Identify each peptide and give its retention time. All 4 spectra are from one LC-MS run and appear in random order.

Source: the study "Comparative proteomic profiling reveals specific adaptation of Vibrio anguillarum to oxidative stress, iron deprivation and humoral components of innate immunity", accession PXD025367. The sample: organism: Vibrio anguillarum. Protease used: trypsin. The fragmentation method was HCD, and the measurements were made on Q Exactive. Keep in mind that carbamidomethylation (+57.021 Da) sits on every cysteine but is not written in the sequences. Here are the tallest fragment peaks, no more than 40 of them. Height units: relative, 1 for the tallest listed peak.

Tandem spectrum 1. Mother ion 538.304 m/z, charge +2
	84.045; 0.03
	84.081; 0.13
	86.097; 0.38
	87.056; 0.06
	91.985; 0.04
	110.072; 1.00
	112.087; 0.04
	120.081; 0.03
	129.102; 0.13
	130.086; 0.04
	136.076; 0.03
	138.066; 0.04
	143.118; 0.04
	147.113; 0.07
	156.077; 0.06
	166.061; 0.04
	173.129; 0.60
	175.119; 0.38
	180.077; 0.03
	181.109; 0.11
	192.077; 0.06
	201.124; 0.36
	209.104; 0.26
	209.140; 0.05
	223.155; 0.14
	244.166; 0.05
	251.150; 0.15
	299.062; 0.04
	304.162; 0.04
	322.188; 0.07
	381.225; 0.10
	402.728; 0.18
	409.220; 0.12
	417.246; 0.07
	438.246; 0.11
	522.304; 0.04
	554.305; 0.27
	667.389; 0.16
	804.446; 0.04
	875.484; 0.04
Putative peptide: SLAHIHLER
Conf.: near certain
Other candidates: none in contention
Annotated peaks:
	84.045; 0.03 [E-18 immonium]
	84.081; 0.13 [?]
	86.097; 0.38 [L/I immonium]
	87.056; 0.06 [?]
	91.985; 0.04 [?]
	110.072; 1.00 [H immonium]
	112.087; 0.04 [R-17 immonium]
	120.081; 0.03 [?]
	129.102; 0.13 [?]
	130.086; 0.04 [?]
	136.076; 0.03 [?]
	138.066; 0.04 [?]
	143.118; 0.04 [?]
	147.113; 0.07 [?]
	156.077; 0.06 [?]
	166.061; 0.04 [?]
	173.129; 0.60 [a2]
	175.119; 0.38 [y1]
	180.077; 0.03 [?]
	181.109; 0.11 [int(AH-28)]
	192.077; 0.06 [?]
	201.124; 0.36 [b2]
	209.104; 0.26 [int(AH)]
	209.140; 0.05 [?]
	223.155; 0.14 [int(HI-28)]
	244.166; 0.05 [a3]
	251.150; 0.15 [int(HI)]
	299.062; 0.04 [?]
	304.162; 0.04 [y2]
	322.188; 0.07 [int(LAH)]
	381.225; 0.10 [a4]
	402.728; 0.18 [y6(2+)]
	409.220; 0.12 [b4]
	417.246; 0.07 [y3]
	438.246; 0.11 [y7(2+)]
	522.304; 0.04 [b5]
	554.305; 0.27 [y4]
	667.389; 0.16 [y5]
	804.446; 0.04 [y6]
	875.484; 0.04 [y7]
tR = 14.4 min

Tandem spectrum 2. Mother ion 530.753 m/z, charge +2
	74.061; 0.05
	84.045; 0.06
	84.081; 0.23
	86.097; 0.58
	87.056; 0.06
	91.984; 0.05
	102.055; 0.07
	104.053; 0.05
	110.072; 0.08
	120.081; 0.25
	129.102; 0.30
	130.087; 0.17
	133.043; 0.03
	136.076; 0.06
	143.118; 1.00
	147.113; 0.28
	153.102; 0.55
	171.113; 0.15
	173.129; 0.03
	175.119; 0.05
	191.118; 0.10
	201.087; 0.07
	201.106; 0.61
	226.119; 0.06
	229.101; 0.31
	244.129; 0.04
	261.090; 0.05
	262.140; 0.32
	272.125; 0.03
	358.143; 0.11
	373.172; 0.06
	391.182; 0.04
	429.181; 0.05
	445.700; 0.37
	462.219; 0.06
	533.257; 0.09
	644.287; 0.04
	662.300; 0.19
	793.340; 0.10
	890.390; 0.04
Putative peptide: GLPMEAAEDK
Conf.: near certain
Other candidates: none in contention
Annotated peaks:
	74.061; 0.05 [?]
	84.045; 0.06 [E-18 immonium]
	84.081; 0.23 [K-17 immonium]
	86.097; 0.58 [L/I immonium]
	87.056; 0.06 [?]
	91.984; 0.05 [?]
	102.055; 0.07 [E immonium]
	104.053; 0.05 [M immonium]
	110.072; 0.08 [?]
	120.081; 0.25 [?]
	129.102; 0.30 [y1-18]
	130.087; 0.17 [y1-17]
	133.043; 0.03 [?]
	136.076; 0.06 [?]
	143.118; 1.00 [a2]
	147.113; 0.28 [y1]
	153.102; 0.55 [b2-18]
	171.113; 0.15 [b2]
	173.129; 0.03 [?]
	175.119; 0.05 [?]
	191.118; 0.10 [?]
	201.087; 0.07 [int(EA)]
	201.106; 0.61 [int(PM-28)]
	226.119; 0.06 [?]
	229.101; 0.31 [int(PM)]
	244.129; 0.04 [y2-18]
	261.090; 0.05 [int(ME)]
	262.140; 0.32 [y2]
	272.125; 0.03 [int(EAA)]
	358.143; 0.11 [int(PME)]
	373.172; 0.06 [y3-18]
	391.182; 0.04 [y3]
	429.181; 0.05 [int(PMEA)]
	445.700; 0.37 [y8(2+)]
	462.219; 0.06 [y4]
	533.257; 0.09 [y5]
	644.287; 0.04 [y6-18]
	662.300; 0.19 [y6]
	793.340; 0.10 [y7]
	890.390; 0.04 [y8]
tR = 16.5 min

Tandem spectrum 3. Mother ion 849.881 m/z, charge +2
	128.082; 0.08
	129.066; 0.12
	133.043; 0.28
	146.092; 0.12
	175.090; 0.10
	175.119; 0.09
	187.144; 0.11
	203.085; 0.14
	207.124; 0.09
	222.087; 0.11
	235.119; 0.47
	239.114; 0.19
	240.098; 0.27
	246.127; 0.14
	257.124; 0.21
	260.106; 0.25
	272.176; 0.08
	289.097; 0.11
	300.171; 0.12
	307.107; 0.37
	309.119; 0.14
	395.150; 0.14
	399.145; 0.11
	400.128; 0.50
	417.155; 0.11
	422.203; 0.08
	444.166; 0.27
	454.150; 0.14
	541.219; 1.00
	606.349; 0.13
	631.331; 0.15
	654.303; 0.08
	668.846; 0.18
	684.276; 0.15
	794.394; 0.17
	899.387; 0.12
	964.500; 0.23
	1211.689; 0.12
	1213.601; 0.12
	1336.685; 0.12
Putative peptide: QQCINGVMNLPHCQ
Conf.: near certain
Other candidates: none in contention
Annotated peaks:
	128.082; 0.08 [?]
	129.066; 0.12 [y1-18]
	133.043; 0.28 [C(cam) immonium]
	146.092; 0.12 [?]
	175.090; 0.10 [?]
	175.119; 0.09 [?]
	187.144; 0.11 [?]
	203.085; 0.14 [?]
	207.124; 0.09 [int(PH-28)]
	222.087; 0.11 [?]
	235.119; 0.47 [int(PH)]
	239.114; 0.19 [b2-18]
	240.098; 0.27 [b2-17]
	246.127; 0.14 [?]
	257.124; 0.21 [b2]
	260.106; 0.25 [?]
	272.176; 0.08 [?]
	289.097; 0.11 [y2-18]
	300.171; 0.12 [?]
	307.107; 0.37 [y2]
	309.119; 0.14 [?]
	395.150; 0.14 [int(PHC)]
	399.145; 0.11 [b3-18]
	400.128; 0.50 [b3-17]
	417.155; 0.11 [b3]
	422.203; 0.08 [?]
	444.166; 0.27 [y3]
	454.150; 0.14 [?]
	541.219; 1.00 [y4]
	606.349; 0.13 [?]
	631.331; 0.15 [?]
	654.303; 0.08 [y5]
	668.846; 0.18 [?]
	684.276; 0.15 [b6-17]
	794.394; 0.17 [?]
	899.387; 0.12 [y7]
	964.500; 0.23 [?]
	1211.689; 0.12 [?]
	1213.601; 0.12 [?]
	1336.685; 0.12 [?]
tR = 22.0 min

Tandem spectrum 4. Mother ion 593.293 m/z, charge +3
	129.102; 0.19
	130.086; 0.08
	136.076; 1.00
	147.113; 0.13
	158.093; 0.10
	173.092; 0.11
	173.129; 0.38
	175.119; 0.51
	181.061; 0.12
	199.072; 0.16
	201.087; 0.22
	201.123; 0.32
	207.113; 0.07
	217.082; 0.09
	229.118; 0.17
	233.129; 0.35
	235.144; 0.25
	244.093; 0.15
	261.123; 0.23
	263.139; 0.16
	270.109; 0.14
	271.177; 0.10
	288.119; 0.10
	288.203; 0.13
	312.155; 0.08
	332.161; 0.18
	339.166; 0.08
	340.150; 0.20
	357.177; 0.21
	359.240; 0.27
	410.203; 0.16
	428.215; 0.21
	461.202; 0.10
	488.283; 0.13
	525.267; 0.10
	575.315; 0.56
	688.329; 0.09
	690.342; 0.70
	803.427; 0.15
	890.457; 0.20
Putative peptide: QDLAPYAESLDSEALR
Conf.: near certain
Other candidates: none in contention
Annotated peaks:
	129.102; 0.19 [?]
	130.086; 0.08 [?]
	136.076; 1.00 [Y immonium]
	147.113; 0.13 [?]
	158.093; 0.10 [y1-17]
	173.092; 0.11 [int(AE-28)]
	173.129; 0.38 [int(SL-28)]
	175.119; 0.51 [y1]
	181.061; 0.12 [?]
	199.072; 0.16 [int(ES-18)]
	201.087; 0.22 [int(AE)]
	201.123; 0.32 [int(SL)]
	207.113; 0.07 [?]
	217.082; 0.09 [int(ES)]
	229.118; 0.17 [int(DL)]
	233.129; 0.35 [int(PY-28)]
	235.144; 0.25 [?]
	244.093; 0.15 [b2]
	261.123; 0.23 [int(PY)]
	263.139; 0.16 [?]
	270.109; 0.14 [int(AES-18)]
	271.177; 0.10 [y2-17]
	288.119; 0.10 [int(AES)]
	288.203; 0.13 [y2]
	312.155; 0.08 [?]
	332.161; 0.18 [int(APY)]
	339.166; 0.08 [b3-18]
	340.150; 0.20 [b3-17]
	357.177; 0.21 [b3]
	359.240; 0.27 [y3]
	410.203; 0.16 [b4-18]
	428.215; 0.21 [b4]
	461.202; 0.10 [int(PYAE)]
	488.283; 0.13 [y4]
	525.267; 0.10 [b5]
	575.315; 0.56 [y5]
	688.329; 0.09 [b6]
	690.342; 0.70 [y6]
	803.427; 0.15 [y7]
	890.457; 0.20 [y8]
tR = 33.0 min